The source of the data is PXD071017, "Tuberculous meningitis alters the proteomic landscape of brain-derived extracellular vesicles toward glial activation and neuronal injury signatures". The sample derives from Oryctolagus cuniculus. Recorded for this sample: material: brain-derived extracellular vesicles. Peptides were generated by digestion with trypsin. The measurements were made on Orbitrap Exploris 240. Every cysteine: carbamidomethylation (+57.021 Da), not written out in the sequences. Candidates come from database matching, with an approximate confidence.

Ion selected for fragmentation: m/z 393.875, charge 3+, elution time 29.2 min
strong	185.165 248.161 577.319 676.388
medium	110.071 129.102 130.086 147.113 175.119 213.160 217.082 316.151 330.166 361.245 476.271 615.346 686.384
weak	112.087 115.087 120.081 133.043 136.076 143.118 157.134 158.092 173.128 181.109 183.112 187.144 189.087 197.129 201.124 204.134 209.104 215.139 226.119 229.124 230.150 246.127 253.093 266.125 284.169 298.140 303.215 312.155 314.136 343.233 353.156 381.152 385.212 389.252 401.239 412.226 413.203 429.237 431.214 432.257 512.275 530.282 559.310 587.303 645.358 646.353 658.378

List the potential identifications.
- LDGAHAPELTR: 99%

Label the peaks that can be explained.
{"Imm-H": 110.071, "y5": 615.346, "y1": 175.119, "y6": 686.384, "a2": 201.124, "y1-NH3": 158.092, "y7^2+": 412.226, "y3": 389.252, "Imm-R-NH3": 112.087}

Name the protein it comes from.
Glutaredoxin 3 (GLRX3, A0A5F9D9R3), residues 72 to 82.

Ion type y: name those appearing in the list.
y1, y3, y5, y6 and y7.

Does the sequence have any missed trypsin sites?
Missed cleavages: none.

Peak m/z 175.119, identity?
The peak at m/z 175.119 comes from y1, that is, the last residue (R), charge 1+.